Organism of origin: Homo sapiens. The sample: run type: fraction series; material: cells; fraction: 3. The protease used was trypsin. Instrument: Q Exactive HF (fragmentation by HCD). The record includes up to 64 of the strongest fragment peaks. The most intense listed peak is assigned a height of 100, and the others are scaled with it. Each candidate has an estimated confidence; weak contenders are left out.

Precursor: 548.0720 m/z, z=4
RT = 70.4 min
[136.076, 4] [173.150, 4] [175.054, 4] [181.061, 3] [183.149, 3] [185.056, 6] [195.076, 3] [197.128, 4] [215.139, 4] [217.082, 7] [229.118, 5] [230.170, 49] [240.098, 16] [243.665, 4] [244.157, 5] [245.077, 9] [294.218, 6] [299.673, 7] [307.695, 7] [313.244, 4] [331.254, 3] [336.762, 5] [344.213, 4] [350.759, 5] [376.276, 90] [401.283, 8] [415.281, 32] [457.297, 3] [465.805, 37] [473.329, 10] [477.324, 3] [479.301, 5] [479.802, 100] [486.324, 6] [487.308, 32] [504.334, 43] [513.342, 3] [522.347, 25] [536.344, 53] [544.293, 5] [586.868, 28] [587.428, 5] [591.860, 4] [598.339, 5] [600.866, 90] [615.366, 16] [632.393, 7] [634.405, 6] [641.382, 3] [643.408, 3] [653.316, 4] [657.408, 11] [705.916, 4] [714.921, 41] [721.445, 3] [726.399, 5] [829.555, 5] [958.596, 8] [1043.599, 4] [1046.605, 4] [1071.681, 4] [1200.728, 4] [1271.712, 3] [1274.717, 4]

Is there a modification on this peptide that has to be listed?
Yes - a TMT 6/10/11-plex tag on the N-terminus, a TMT 6/10/11-plex tag on K1 and a TMT 6/10/11-plex tag on K12.

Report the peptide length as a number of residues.
A total of 12 residues.

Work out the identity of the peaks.
DE-CO internal (217.082), LD internal (229.118), cleaved tag (230.170), y2-NH3++ (244.157), DE internal (245.077), b1++ (294.218), b2++ (350.759), y1+ (376.276), b3++ (415.281), b4++ (479.802), y2-H2O+ (486.324), y2-NH3+ (487.308), y2+ (504.334), b5++ (536.344), b1+ (587.428), b6-H2O++ (591.860), b6++ (600.866), y3-NH3+ (615.366), y3+ (632.393), b7++ (657.408), b8-H2O++ (705.916), b8++ (714.921), b3+ (829.555), b4+ (958.596), b5+ (1071.681), b6+ (1200.728)

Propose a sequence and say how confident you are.
1. [+229.1629]-K[+229.1629]LEELELDEQQK[+229.1629] (prob. 99%)

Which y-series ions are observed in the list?
y1, y2 and y3.

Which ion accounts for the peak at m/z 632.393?
The peak at m/z 632.393 belongs to y3+, i.e. the last 3 residues (QQK), charge 1+.